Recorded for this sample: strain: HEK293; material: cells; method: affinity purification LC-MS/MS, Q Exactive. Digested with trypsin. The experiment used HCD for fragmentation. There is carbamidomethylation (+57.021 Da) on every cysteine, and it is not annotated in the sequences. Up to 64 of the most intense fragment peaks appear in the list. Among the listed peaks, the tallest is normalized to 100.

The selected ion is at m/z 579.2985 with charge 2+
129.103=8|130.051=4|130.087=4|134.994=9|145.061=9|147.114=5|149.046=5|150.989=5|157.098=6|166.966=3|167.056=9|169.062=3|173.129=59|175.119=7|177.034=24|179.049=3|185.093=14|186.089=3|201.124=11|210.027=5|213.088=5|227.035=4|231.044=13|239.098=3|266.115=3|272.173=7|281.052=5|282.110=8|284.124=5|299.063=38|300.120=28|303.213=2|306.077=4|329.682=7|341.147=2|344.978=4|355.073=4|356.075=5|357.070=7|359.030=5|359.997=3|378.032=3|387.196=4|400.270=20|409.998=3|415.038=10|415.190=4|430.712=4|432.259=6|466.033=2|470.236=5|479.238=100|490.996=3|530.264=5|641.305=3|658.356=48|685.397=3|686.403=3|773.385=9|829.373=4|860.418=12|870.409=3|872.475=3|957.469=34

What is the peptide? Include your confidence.
1. SIPSDPEERK	high, 99%

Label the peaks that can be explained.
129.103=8 [y1-H2O]|130.051=4 [none]|130.087=4 [y1-NH3]|134.994=9 [none]|145.061=9 [none]|147.114=5 [y1]|149.046=5 [none]|150.989=5 [none]|157.098=6 [internal-PS-CO]|166.966=3 [none]|167.056=9 [none]|169.062=3 [none]|173.129=59 [a2]|175.119=7 [none]|177.034=24 [none]|179.049=3 [none]|185.093=14 [internal-PS]|186.089=3 [none]|201.124=11 [b2]|210.027=5 [none]|213.088=5 [internal-DP]|227.035=4 [none]|231.044=13 [none]|239.098=3 [none]|266.115=3 [none]|272.173=7 [none]|281.052=5 [none]|282.110=8 [internal-PSD-H2O]|284.124=5 [none]|299.063=38 [none]|300.120=28 [internal-PSD]|303.213=2 [y2]|306.077=4 [none]|329.682=7 [y5++]|341.147=2 [none]|344.978=4 [none]|355.073=4 [none]|356.075=5 [none]|357.070=7 [none]|359.030=5 [none]|359.997=3 [none]|378.032=3 [none]|387.196=4 [y6++]|400.270=20 [none]|409.998=3 [none]|415.038=10 [none]|415.190=4 [none]|430.712=4 [y7++]|432.259=6 [y3]|466.033=2 [none]|470.236=5 [y8-H2O++]|479.238=100 [y8++]|490.996=3 [none]|530.264=5 [none]|641.305=3 [none]|658.356=48 [y5]|685.397=3 [none]|686.403=3 [none]|773.385=9 [y6]|829.373=4 [none]|860.418=12 [y7]|870.409=3 [none]|872.475=3 [none]|957.469=34 [y8]

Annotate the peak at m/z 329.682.
Assignment for m/z 329.682: y5++, i.e. the last 5 residues (PEERK), charge 2+.